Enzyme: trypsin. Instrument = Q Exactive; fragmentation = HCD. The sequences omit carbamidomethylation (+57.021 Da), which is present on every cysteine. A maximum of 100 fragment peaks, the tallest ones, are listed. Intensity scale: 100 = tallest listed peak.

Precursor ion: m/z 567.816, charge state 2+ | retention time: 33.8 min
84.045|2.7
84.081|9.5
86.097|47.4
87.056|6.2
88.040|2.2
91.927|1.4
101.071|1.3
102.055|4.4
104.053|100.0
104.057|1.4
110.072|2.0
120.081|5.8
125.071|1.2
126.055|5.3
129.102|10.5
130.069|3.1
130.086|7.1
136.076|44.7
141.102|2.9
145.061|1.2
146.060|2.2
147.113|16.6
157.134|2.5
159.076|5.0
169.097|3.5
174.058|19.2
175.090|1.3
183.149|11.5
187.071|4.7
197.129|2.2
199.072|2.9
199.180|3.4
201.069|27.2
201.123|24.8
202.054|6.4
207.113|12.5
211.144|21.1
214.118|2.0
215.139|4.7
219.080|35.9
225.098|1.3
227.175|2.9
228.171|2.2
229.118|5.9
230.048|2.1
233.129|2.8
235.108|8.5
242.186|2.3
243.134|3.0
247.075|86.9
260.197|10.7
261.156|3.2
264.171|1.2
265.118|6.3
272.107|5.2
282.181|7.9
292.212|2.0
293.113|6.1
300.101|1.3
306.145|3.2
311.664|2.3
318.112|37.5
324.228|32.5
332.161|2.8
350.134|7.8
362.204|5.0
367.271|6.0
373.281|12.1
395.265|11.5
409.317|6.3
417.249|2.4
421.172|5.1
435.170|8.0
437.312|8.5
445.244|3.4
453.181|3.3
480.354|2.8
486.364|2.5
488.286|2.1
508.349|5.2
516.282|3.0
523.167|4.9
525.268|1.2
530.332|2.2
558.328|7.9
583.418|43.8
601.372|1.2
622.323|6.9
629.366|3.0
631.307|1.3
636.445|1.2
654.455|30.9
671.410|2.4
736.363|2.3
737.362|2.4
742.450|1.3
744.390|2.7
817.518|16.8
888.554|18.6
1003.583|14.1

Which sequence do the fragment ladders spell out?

The precursor ion at m/z 567.816 carries charge 2+, so its neutral mass is 1133.617 Da.

y series (read from the C-terminus; start 19.018, water plus a proton):
y1 147.113: +128.095 = K
y2 260.197: +113.084 = L/I
y3 373.281: +113.084 = L/I
y4 486.364: +113.083 = L/I
y5 583.418: +97.054 = P
y6 654.455: +71.037 = A
y7 817.518: +163.063 = Y
y8 888.554: +71.036 = A
y9 1003.583: +115.029 = D
Delta mass, final y ion to intact peptide (MH+): 131.04 = M

b ions in order from the N-terminus, measured from a proton (1.007):
b2 247.075: +246.068 = a mass that would fit D + M
b3 318.112: +71.037 = A

Peptide match MDAYAPLLIK; calc. mass 1133.615 Da. The masses do not tell L from I, so that choice is not read from the ladders.

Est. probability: 99%
What each peak is: 84.081 is Imm-K-NH3, 86.097 is Imm-L/I, 88.040 is Imm-D, 104.053 is Imm-M, 129.102 is y1-H2O, 130.086 is y1-NH3, 136.076 is Imm-Y, 141.102 is int. AP-CO, 147.113 is y1, 159.076 is int. DA-CO, 169.097 is int. AP, 183.149 is int. PL-CO, 187.071 is int. DA, 199.180 is int. LL-CO, 207.113 is int. AY-CO, 211.144 is int. PL, 219.080 is a2, 227.175 is int. LL, 235.108 is int. AY, 242.186 is y2-H2O, 247.075 is b2, 260.197 is y2, 282.181 is int. APL, 292.212 is y5²⁺, 300.101 is b3-H2O, 306.145 is int. AYA, 318.112 is b3, 324.228 is int. PLL, 332.161 is int. YAP, 350.134 is int. DAY, 373.281 is y3, 395.265 is int. APLL, 421.172 is int. DAYA, 437.312 is int. PLLI, 445.244 is int. YAPL, 486.364 is y4, 583.418 is y5, 654.455 is y6, 817.518 is y7, 888.554 is y8, 1003.583 is y9